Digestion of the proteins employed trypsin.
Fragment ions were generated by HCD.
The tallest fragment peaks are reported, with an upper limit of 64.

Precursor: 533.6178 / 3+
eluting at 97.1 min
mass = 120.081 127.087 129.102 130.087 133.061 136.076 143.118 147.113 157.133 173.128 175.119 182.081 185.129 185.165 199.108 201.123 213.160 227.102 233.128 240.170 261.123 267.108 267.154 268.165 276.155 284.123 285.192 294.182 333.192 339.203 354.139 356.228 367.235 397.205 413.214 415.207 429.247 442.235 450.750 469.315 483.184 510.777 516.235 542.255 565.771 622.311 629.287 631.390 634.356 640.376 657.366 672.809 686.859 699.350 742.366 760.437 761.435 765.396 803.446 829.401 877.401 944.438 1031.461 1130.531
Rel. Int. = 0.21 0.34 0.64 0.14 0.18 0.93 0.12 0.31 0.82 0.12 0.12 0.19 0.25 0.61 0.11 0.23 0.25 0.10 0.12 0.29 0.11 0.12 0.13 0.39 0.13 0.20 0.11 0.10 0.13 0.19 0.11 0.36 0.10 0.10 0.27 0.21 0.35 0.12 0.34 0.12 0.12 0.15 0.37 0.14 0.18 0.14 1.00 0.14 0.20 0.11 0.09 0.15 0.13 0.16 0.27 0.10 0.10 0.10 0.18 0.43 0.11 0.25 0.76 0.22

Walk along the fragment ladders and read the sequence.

The precursor at m/z 533.6178, charge 3+, has a neutral mass of 1597.832 Da.

y series | from C-terminus | start H2O + H+ (19.018):
y1 147.113: +128.095 = K
y2 276.155: +129.042 = E
y3 413.214: +137.059 = H
y4 542.255: +129.041 = E
y5 629.287: +87.032 = S
y6 742.366: +113.079 = L/I
y7 829.401: +87.035 = S
y8 944.438: +115.037 = D
y9 1031.461: +87.023 = S
y10 1130.531: +99.070 = V
Last y ion to whole peptide (MH+): 468.31 = residues left unassigned

Reading the b ions from the N-terminus, with a proton (1.007) as the start:
b 356.228: +355.221 = residues left unassigned
b 469.315: +113.087 = L/I

Sequence with mass gaps: <355.221>LVSDSLSEHEK. I and L are not distinguished.

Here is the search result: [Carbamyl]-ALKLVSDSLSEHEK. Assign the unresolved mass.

Gap 355.221 -> [Carbamyl]-ALK (355.222)
The whole peptide comes to 1597.831 Da, against 1597.832 measured.

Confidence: confident
Peak identities: y5 = 629.29; y9 = 1031.46; y1-H2O = 129.10; y7 = 829.40; y9 2+ = 516.24; b3 = 356.23; y1 = 147.11; y6 = 742.37; y3 = 413.21; y8 = 944.44; y10 = 1130.53; y7 2+ = 415.21; b3-NH3 = 339.20; y10 2+ = 565.77; y11 2+ = 622.31; y1-NH3 = 130.09; y4 = 542.26; y2 = 276.16; b4 = 469.32; internal SEHE = 483.18; internal SEH = 354.14